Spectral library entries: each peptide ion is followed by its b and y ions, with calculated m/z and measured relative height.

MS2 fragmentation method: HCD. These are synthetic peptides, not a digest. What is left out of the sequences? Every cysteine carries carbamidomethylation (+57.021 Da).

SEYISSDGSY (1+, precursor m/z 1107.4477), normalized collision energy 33
182.081 / 6 y1,
217.082 / 57 b2,
269.113 / 8 y2,
326.135 / 5 y3,
380.145 / 100 b3,
441.162 / 3 y4,
493.229 / 11 b4,
528.194 / 4 y5,
580.261 / 6 b5,
615.226 / 7 y6,
728.310 / 4 y7,
839.342 / 1 b8

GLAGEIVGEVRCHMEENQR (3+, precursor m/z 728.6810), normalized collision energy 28
171.113 / 26 b2,
175.119 / 4 y1,
242.150 / 12 b3,
299.171 / 4 b4,
428.214 / 15 b5,
541.298 / 10 b6,
546.263 / 1 y4,
630.272 / 4 y9++,
640.366 / 5 b7,
675.306 / 4 y5,
679.806 / 16 y10++,
744.328 / 8 y11++,
755.369 / 1 b14++,
772.838 / 87 y12++,
806.346 / 2 y6,
822.372 / 100 y13++,
878.914 / 68 y14++,
943.436 / 20 y15++,
971.947 / 67 y16++,
1007.465 / 65 y17++

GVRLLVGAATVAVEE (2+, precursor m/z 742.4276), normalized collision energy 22
148.060 / 8 y1,
277.103 / 35 y2,
313.198 / 2 b3,
376.171 / 18 y3,
447.209 / 20 y4,
469.793 / 8 b10++,
519.327 / 21 b11++,
539.366 / 6 b5,
554.846 / 100 b12++,
604.380 / 49 b13++,
638.435 / 14 b6,
647.325 / 5 y6,
668.901 / 27 b14++,
695.456 / 3 b7,
718.362 / 4 y7,
766.493 / 9 b8,
837.531 / 12 b9,
846.420 / 4 y9,
938.578 / 12 b10,
945.489 / 3 y10,
1037.647 / 33 b11,
1108.684 / 35 b12,
1207.752 / 40 b13,
1336.795 / 1 b14

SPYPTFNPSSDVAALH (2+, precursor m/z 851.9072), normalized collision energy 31
156.077 / 100 y1,
185.092 / 48 b2,
269.161 / 25 y2,
340.198 / 14 y3,
348.155 / 29 b3,
411.235 / 14 y4,
445.208 / 6 b4,
448.727 / 5 y9++,
505.749 / 1 y10++,
510.303 / 10 y5,
546.256 / 4 b5,
625.330 / 4 y6,
678.333 / 40 y13++,
693.324 / 7 b6,
712.362 / 5 y7,
759.865 / 11 y14++,
799.394 / 6 y8,
807.367 / 10 b7,
808.391 / 5 y15++,
896.447 / 54 y9,
904.420 / 2 b8,
991.452 / 1 b9,
1010.490 / 15 y10,
1157.559 / 10 y11,
1193.511 / 6 b11,
1258.606 / 7 y12,
1292.579 / 2 b12,
1355.659 / 26 y13,
1363.616 / 3 b13,
1434.654 / 2 b14,
1518.722 / 4 y14,
1547.738 / 2 b15

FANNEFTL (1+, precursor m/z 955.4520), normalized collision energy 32
219.113 / 36 b2,
233.150 / 14 y2,
333.156 / 45 b3,
380.218 / 5 y3,
447.199 / 43 b4,
576.241 / 100 b5,
723.310 / 14 b6,
824.357 / 6 b7

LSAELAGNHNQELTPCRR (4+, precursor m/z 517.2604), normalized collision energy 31
175.119 / 9 y1,
201.123 / 21 b2,
272.160 / 2 b3,
294.655 / 3 y4++,
401.203 / 8 b4,
401.721 / 10 y6++,
437.551 / 6 y10+++,
466.243 / 2 y7++,
475.565 / 3 y11+++,
494.572 / 20 y12+++,
518.251 / 47 y13+++,
530.272 / 4 y8++,
555.946 / 43 y14+++,
568.278 / 1 b11++,
587.293 / 21 y9++,
588.303 / 7 y4,
598.960 / 16 y15+++,
622.639 / 29 y16+++,
651.650 / 24 y17+++,
655.823 / 18 y10++,
689.351 / 1 y5,
712.844 / 11 y11++,
741.355 / 86 y12++,
776.874 / 100 y13++,
802.435 / 1 y6,
833.416 / 50 y14++,
897.937 / 18 y15++,
933.455 / 1 y16++

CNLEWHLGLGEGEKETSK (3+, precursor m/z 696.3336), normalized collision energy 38
147.113 / 42 y1,
234.145 / 31 y2,
275.081 / 100 b2,
335.193 / 32 y3,
388.165 / 30 b3,
389.701 / 7 y7++,
420.677 / 4 b6++,
464.235 / 27 y4,
517.208 / 6 b4,
592.330 / 32 y5,
624.328 / 5 y12++,
692.857 / 16 y13++,
721.373 / 6 y6,
778.394 / 40 y7,
840.346 / 5 b6,
850.418 / 7 y15++,
907.437 / 12 y8,
964.458 / 43 y9,
1077.542 / 6 y10,
1134.564 / 53 y11,
1247.648 / 30 y12

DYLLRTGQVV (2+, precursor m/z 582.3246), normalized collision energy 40
118.086 / 34 y1,
217.155 / 32 y2,
279.098 / 87 b2,
392.182 / 24 b3,
505.266 / 2 b4,
659.383 / 39 y6,
661.367 / 19 b5,
762.414 / 4 b6,
772.468 / 85 y7,
819.436 / 19 b7,
885.552 / 78 y8,
947.495 / 100 b8,
1046.563 / 6 b9